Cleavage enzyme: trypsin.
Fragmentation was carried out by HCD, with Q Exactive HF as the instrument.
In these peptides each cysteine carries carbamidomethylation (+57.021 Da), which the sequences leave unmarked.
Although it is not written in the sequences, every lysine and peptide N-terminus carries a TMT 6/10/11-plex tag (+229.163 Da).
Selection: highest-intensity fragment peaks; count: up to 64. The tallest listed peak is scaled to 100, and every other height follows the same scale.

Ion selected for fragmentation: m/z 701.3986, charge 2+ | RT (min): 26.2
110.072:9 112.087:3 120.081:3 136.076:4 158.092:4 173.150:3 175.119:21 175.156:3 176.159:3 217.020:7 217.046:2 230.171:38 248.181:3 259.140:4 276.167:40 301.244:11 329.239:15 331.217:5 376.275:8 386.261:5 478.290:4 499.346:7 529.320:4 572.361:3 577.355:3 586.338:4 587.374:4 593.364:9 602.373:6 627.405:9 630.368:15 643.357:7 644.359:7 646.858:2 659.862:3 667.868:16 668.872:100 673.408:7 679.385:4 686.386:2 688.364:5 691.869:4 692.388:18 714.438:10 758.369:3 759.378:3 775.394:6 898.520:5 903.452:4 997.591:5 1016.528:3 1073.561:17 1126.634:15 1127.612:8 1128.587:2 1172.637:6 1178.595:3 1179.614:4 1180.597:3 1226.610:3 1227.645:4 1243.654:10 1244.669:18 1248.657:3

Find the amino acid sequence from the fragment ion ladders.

Precursor neutral mass is 1400.783 Da (m/z 701.3986, charge state 2+).

Here is the y series, read from the C-terminus and starting from water plus a proton (19.018):
y1 175.119: +156.101 = R
y2 276.167: +101.048 = T
y? 688.364: +412.197 = residues left unassigned
y? 775.394: +87.030 = S
y? 903.452: +128.058 = Q
y? 1073.561: +170.109 = a mass that would fit A + V, or G + L/I
Intact peptide (MH+) less the final y ion: 328.23 = V with the terminal +229.16

b ions read from the N-terminal end; the starting point is a proton (1.007):
b1 329.239: +328.232 = V with the terminal +229.16
b2 386.261: +57.022 = G
b3 499.346: +113.085 = L/I
b4 627.405: +128.059 = Q
b5 714.438: +87.033 = S
b7 898.520: +184.082 = a mass that would fit P + S
b8 997.591: +99.071 = V
b9 1126.634: +129.043 = E
What remains between the final b ion and the whole peptide (MH+, less water)? 257.15 = a mass that would fit R + T

That gives VGLQS[184.082 Da]VETR; these steps do not settle the rest. L is written for L/I.

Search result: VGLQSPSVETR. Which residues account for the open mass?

- PS: calculated 184.085, observed 184.082
The whole peptide comes to 1400.783 Da, against 1400.783 measured.

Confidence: 0.99
Ion assignments:
276.167  y2
230.171  whole tag
175.119  y1
692.388  precursor-H2O++
1073.561  y10
329.239  b1
1126.634  b9
301.244  a1
714.438  b5
627.405  b4
499.346  b3
775.394  y7
688.364  y6
997.591  b8
386.261  b2
898.520  b7
903.452  y8
158.092  y1-NH3
259.140  y2-NH3
758.369  y7-NH3
112.087  R-NH3 immonium